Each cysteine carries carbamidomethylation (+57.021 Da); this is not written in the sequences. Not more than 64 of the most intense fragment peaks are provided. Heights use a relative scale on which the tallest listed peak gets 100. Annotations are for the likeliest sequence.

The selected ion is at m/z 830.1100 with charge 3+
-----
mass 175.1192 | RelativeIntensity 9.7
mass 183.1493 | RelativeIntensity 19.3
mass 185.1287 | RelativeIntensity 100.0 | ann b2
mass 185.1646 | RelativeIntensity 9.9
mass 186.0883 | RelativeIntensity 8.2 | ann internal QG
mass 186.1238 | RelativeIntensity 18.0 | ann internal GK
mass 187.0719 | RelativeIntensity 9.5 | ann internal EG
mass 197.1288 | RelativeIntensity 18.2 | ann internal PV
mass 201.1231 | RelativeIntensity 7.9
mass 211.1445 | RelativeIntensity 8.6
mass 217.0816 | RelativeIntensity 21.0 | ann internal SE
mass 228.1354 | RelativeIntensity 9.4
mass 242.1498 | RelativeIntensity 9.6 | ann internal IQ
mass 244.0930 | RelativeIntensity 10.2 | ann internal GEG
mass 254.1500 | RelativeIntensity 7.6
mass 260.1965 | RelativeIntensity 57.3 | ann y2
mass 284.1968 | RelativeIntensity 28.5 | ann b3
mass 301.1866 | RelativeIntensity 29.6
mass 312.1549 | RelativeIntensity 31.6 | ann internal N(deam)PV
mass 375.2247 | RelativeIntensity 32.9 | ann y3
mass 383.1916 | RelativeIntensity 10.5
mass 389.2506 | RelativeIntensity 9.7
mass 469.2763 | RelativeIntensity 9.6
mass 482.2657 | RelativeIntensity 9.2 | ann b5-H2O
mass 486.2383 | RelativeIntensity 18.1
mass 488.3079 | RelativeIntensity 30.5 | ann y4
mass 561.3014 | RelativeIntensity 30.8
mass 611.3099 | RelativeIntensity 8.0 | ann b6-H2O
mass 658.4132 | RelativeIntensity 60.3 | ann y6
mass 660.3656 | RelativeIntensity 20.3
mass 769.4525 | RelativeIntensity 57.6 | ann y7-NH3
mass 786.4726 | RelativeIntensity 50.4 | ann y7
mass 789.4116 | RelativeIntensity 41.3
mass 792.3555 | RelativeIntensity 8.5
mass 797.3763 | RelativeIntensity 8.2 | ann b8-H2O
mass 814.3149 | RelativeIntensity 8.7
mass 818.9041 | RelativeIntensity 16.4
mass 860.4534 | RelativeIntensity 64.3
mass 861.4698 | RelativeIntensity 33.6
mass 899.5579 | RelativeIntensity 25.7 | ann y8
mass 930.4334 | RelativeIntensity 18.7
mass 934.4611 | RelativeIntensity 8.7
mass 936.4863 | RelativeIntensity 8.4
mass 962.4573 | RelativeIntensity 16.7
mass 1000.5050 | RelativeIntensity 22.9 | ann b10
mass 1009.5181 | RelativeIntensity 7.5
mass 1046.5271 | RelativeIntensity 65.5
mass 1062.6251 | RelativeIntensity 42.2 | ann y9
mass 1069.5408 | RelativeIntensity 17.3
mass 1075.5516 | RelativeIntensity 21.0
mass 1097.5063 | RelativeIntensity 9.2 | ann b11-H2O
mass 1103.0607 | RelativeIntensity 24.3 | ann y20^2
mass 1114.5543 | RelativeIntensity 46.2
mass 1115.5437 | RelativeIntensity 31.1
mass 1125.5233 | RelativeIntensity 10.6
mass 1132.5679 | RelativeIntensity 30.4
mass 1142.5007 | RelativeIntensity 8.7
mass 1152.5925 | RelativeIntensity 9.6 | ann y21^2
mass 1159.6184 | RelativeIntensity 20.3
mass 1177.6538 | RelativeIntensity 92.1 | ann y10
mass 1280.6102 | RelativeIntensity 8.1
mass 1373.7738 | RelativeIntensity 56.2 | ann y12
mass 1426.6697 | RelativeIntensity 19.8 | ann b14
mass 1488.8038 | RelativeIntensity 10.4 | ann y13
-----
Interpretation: ALVSEEGEGKN(deam)PVDYIQGLLDLK
Chance of being right: 55%
Alternatives: ALVSEEGEGKNPVDYIQGLLDLK with an M+1 precursor (confidence 35%)
Either deamidation, or the instrument picked a heavier isotope.
Protein match: Cullin-3 (CUL3, Q13618)
Location: 327-349
Protein's organism: Homo sapiens

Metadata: Source organism: Homo sapiens. Digestion was done with trypsin. Fragmentation by HCD.